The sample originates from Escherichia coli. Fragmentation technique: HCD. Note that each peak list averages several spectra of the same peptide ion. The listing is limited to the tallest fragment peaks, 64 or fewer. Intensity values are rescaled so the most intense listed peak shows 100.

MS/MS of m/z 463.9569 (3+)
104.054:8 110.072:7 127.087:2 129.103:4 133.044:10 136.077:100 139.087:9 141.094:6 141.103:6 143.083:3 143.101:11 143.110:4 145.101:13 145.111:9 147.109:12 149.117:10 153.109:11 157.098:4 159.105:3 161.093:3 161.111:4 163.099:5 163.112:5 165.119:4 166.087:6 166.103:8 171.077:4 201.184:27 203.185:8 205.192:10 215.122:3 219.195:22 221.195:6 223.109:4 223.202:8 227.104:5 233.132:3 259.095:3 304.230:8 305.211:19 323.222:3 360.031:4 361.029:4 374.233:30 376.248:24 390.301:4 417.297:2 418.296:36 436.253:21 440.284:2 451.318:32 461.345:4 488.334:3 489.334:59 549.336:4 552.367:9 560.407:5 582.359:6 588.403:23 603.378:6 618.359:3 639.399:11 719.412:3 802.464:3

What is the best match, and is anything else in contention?
(itraq8)-LAVYSTK(itraq8)
Chance of being right: 99%

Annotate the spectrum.
mz,ion
136.077,immonium Y
489.334,b2
418.296,b1
451.318,y1
588.403,b3
305.211,tag ion
639.399,y3
552.367,y2
560.407,a3
390.301,a1
802.464,y4

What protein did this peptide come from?
D-lactate dehydrogenase (ldhA, P52643), residues 3 to 9.

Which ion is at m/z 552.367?
Ion y2 is the peak at m/z 552.367: the last 2 residues (TK), charge 1+.

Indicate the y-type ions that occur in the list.
y1, y2, y3 and y4.

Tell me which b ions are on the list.
b1, b2 and b3.